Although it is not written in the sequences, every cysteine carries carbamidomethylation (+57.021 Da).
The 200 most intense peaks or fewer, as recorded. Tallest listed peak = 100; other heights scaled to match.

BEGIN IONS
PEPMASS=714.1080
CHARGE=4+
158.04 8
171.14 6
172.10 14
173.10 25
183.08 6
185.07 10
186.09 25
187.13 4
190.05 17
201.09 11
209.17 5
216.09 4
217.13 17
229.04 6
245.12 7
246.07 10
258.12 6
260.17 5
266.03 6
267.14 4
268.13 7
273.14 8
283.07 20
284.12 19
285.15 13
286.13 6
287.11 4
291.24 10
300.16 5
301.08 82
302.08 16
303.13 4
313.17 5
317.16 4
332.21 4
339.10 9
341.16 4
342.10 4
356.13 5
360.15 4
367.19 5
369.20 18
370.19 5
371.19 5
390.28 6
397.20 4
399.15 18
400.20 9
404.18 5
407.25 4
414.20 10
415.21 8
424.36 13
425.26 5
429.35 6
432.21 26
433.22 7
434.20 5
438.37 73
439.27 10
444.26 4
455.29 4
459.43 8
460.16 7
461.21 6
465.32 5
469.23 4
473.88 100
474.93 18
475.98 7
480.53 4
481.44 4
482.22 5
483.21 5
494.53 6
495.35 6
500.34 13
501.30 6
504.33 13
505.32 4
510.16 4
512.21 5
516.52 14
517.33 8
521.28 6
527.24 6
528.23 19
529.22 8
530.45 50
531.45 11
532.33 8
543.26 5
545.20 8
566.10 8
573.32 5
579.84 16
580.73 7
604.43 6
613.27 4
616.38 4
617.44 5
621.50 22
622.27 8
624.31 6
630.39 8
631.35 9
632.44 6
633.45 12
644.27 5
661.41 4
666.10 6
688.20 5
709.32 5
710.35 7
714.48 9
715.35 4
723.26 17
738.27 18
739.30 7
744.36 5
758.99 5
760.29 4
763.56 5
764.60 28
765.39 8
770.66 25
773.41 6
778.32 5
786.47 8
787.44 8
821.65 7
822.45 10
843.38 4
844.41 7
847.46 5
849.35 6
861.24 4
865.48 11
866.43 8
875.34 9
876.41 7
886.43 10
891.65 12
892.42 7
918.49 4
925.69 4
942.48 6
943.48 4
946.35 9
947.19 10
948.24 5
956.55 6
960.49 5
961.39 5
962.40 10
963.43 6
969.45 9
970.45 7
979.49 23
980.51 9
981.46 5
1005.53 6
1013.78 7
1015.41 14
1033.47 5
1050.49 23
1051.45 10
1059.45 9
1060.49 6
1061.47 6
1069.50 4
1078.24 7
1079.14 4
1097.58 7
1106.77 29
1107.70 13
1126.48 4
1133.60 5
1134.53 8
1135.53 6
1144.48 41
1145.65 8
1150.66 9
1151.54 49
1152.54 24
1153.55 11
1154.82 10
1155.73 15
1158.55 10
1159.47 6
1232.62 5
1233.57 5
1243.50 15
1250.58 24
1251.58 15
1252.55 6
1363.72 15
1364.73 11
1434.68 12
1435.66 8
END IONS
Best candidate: DGQMLPGEDEPLHALVTANTMENVK[Label:13C(6)15N(2)]K[Label:13C(6)15N(2)] (99%)
Molecular formula: C108[13C]12H197N29[15N]4O42S2
Calculated mass: 2852.4019 Da
Share of listed intensity explained: 27%
Protein: Splicing factor 1 (SF1, Q15637)
Residues: 192-217
Observed mass: 2852.403 Da
Peaks accounted for: y2 (291.24); y3 (390.28); y4 (504.33); y5 (633.45); y7 (865.48); y8 (979.49); y9 (1050.49); y10 (1151.54); y11 (1250.58); y12 (1363.72); y13 (1434.68); y14^2+ (786.47); y16^2+ (891.65); y20^2+ (1106.77); b2 (173.10); b3 (301.08); b4 (432.21); b5 (545.20); y7-H2O (847.46); y10-H2O (1133.60); y10-NH3 (1134.53); b3-H2O (283.07); b5-H2O (527.24); b5-NH3 (528.23); y4 13C (505.32); b5-NH3 13C (529.22); y7 13C (866.43); y8 13C (980.51); y9 13C (1051.45); y10-NH3 13C (1135.53); y10 13C (1152.54); y11 13C (1251.58); y12 13C (1364.73); y13 13C (1435.66)

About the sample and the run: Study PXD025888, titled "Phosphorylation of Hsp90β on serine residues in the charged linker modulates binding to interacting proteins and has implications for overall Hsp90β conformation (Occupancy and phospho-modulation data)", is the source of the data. Sample origin: Homo sapiens. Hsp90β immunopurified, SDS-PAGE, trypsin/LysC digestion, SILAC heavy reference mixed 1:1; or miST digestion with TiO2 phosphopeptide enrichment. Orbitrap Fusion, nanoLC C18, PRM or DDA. Acquisition was done on Orbitrap Fusion. MS2 resolution: low (0.5 m/z tolerance).